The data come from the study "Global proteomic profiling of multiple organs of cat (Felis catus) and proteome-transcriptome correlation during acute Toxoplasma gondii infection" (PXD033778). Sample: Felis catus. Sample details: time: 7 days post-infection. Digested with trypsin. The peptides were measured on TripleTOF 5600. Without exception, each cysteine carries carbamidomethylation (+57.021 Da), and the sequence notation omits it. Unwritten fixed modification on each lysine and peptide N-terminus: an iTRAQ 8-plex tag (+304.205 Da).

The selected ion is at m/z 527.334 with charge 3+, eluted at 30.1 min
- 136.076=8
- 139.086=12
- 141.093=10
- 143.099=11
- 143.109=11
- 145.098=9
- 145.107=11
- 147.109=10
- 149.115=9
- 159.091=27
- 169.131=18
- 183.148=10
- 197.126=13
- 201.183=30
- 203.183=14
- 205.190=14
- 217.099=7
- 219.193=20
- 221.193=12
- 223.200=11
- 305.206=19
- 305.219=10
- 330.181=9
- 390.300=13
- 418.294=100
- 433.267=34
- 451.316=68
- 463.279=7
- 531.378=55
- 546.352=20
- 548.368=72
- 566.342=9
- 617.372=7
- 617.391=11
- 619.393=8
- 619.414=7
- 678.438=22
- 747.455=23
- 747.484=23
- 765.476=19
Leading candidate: IIFSPVAPK, 99%
Modifications: only the fixed ones
Matched intensity: 44%
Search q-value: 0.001
Protein match: UDP-N-acetylglucosamine--peptide N-acetylglucosaminyltransferase 110 kDa subunit (OGT, A0ABI7X0A3)
Position in protein: 900-908
Residues whose order the peaks leave open: F3-S4, P5-A7
Assigned peaks:
- 136.076=8 "none"
- 139.086=12 "none"
- 141.093=10 "none"
- 143.099=11 "none"
- 143.109=11 "none"
- 145.098=9 "none"
- 145.107=11 "none"
- 147.109=10 "none"
- 149.115=9 "none"
- 159.091=27 "none"
- 169.131=18 "int. PV-CO"
- 183.148=10 "none"
- 197.126=13 "int. PV"
- 201.183=30 "none"
- 203.183=14 "none"
- 205.190=14 "none"
- 217.099=7 "none"
- 219.193=20 "none"
- 221.193=12 "none"
- 223.200=11 "none"
- 305.206=19 "none"
- 305.219=10 "none"
- 330.181=9 "none"
- 390.300=13 "a(1)"
- 418.294=100 "b(1)"
- 433.267=34 "none"
- 451.316=68 "y(1)"
- 463.279=7 "none"
- 531.378=55 "b(2)"
- 546.352=20 "none"
- 548.368=72 "y(2)"
- 566.342=9 "none"
- 617.372=7 "none"
- 617.391=11 "none"
- 619.393=8 "none"
- 619.414=7 "none"
- 678.438=22 "none"
- 747.455=23 "none"
- 747.484=23 "none"
- 765.476=19 "b(4)"